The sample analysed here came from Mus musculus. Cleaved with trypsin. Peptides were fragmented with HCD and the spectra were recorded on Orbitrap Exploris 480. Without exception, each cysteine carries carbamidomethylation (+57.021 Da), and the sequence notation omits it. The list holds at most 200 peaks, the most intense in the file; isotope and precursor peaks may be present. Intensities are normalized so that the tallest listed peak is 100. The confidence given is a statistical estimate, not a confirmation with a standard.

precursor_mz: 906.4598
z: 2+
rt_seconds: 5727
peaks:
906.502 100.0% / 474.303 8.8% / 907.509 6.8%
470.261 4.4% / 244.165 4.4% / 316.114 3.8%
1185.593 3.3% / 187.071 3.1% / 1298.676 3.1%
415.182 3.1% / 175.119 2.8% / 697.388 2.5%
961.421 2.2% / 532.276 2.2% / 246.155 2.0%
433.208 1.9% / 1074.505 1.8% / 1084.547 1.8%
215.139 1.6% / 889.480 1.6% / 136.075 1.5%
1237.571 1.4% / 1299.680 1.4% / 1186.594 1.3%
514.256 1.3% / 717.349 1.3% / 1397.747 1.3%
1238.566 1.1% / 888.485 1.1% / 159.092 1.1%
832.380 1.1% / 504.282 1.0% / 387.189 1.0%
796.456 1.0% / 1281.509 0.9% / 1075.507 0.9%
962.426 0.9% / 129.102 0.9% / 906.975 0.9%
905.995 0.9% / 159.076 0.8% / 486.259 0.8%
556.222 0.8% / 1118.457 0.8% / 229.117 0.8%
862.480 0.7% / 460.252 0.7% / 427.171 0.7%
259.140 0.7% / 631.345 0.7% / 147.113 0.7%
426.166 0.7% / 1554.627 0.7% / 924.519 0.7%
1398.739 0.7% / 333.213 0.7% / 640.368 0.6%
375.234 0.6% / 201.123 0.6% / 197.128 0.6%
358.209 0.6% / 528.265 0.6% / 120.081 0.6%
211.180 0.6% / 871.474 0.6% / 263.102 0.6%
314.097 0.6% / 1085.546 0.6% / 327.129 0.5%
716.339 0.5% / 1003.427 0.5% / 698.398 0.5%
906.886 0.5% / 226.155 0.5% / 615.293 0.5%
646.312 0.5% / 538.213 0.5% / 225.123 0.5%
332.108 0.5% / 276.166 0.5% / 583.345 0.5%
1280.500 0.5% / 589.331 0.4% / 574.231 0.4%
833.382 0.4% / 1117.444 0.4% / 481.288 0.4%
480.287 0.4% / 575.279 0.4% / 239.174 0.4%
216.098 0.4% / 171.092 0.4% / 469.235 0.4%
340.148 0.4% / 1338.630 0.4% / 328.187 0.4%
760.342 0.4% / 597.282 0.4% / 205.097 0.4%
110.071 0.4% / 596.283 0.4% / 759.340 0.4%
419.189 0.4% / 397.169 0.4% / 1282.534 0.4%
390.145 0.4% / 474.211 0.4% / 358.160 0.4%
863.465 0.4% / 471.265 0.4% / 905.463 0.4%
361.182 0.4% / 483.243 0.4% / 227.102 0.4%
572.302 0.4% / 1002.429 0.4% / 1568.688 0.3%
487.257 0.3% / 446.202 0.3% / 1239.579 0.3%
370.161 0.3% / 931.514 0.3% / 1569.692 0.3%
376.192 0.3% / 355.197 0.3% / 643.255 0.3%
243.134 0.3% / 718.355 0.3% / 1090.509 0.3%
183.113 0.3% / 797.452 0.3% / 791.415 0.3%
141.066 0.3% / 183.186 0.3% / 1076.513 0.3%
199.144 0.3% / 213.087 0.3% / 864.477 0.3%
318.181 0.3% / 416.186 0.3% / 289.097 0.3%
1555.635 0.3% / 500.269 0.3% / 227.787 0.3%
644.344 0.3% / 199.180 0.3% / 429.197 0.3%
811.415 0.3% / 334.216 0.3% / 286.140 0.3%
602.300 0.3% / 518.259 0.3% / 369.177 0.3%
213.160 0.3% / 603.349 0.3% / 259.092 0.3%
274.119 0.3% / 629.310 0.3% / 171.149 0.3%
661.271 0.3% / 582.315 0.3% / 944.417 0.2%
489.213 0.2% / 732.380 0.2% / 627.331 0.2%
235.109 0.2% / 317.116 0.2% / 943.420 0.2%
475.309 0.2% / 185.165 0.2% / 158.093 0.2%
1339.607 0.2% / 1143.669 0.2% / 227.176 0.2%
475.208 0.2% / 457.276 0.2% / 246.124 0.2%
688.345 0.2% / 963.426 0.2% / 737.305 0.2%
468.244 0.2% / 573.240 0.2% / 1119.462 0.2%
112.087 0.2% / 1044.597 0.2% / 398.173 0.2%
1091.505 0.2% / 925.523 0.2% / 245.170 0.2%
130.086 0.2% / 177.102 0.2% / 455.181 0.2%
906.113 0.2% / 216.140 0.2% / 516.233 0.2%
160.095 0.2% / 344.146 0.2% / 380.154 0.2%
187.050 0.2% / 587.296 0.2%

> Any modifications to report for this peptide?
No, none to report.

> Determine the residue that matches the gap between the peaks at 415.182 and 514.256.
gap=99.074; residue=valine (V); residue mass=99.068

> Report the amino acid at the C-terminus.
Lysine (K).

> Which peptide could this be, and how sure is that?
1) GEEVVLTCQVGGLPEPK (confidence 99%)

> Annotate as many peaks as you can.
470.261 -> y4, 244.165 -> y2, 316.114 -> b3, 1185.593 -> y11, 187.071 -> b2, 1298.676 -> y12, 415.182 -> b4, 697.388 -> y7, 1084.547 -> y10, 1299.680 -> y12 M+1, 1186.594 -> y11 M+1, 514.256 -> b5, 1397.747 -> y13, 387.189 -> a4, 796.456 -> y8, 129.102 -> y1-H2O, 159.076 -> a2, 486.259 -> a5, 147.113 -> y1, 924.519 -> y9, 1398.739 -> y13 M+1, 640.368 -> y6, 1085.546 -> y10 M+1, 698.398 -> y7 M+1, 226.155 -> y2-H2O, 583.345 -> y5, 340.148 -> internal EEV-H2O, 328.187 -> internal EVV, 397.169 -> b4-H2O, 390.145 -> internal TCQ, 358.160 -> internal EEV, 471.265 -> y4 M+1, 355.197 -> y3-H2O, 416.186 -> b4 M+1, 489.213 -> internal TCQV, 627.331 -> b6, 317.116 -> b3 M+1, 398.173 -> b4-H2O M+1, 925.523 -> y9 M+1, 245.170 -> y2 M+1, 130.086 -> y1-NH3

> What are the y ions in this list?
y1, y2, y4, y5, y6, y7, y8, y9, y10, y11, y12 and y13.